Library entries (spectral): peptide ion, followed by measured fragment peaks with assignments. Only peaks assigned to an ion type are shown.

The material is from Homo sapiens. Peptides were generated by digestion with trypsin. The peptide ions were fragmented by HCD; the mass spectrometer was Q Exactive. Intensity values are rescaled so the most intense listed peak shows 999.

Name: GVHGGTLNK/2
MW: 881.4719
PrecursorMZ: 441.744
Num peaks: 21
72.082 153 imm(V)
84.082 423 imm(K-NH3)
86.097 165 imm(L/I)
87.056 152 imm(N)
110.072 700 imm(H)
129.103 999 a2
130.087 200 y1-NH3
131.082 218 internal GT-CO
147.114 339 y1
157.098 79 b2
159.077 89 internal GT
195.089 65 internal HG
244.131 89 y2-NH3
261.157 147 y2
276.147 244 b3-H2O
294.157 184 b3
363.700 612 y7++
509.249 71 b6
589.333 308 y6
622.332 51 b7
726.391 49 y7
ID confidence: 0.98

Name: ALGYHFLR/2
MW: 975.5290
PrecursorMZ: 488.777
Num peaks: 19
86.097 999 imm(L/I)
110.072 199 imm(H)
120.081 166 imm(F)
136.076 227 imm(Y)
157.134 716 a2
158.093 39 y1-NH3
175.120 233 y1
185.129 222 b2
242.151 89 b3
286.670 271 y4++
288.204 55 y2
358.153 53 internal GYH
368.202 60 y5++
396.713 168 y6++
418.243 139 y3-NH3
435.273 174 y3
453.256 122 y7++
572.333 224 y4
792.419 308 y6
ID confidence: 0.99